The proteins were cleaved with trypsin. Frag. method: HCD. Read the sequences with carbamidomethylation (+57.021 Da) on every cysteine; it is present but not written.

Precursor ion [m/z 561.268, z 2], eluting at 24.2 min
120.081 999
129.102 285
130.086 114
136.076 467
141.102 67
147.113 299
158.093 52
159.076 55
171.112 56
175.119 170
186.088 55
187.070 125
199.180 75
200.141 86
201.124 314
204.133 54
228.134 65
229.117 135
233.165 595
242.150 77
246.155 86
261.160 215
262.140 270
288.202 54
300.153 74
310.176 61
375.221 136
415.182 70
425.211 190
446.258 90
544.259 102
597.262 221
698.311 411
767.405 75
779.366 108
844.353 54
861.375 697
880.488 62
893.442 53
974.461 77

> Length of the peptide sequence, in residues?
The peptide is 9 residues long.

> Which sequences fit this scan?
* FLYTGDYSR	0.99

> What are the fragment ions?
120.081 imm. F | 136.076 imm. Y | 158.093 y1-NH3 | 159.076 int. TG | 175.119 y1 | 233.165 a2 | 261.160 b2 | 425.211 y3 | 597.262 y5 | 698.311 y6 | 844.353 y7-NH3 | 861.375 y7 | 974.461 y8

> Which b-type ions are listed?
b2.

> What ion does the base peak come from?
The peak at m/z 120.081 is assigned to imm. F, which represents the immonium ion of phenylalanine.

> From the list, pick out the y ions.
y1, y3, y5, y6, y7 and y8.

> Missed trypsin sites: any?
Zero.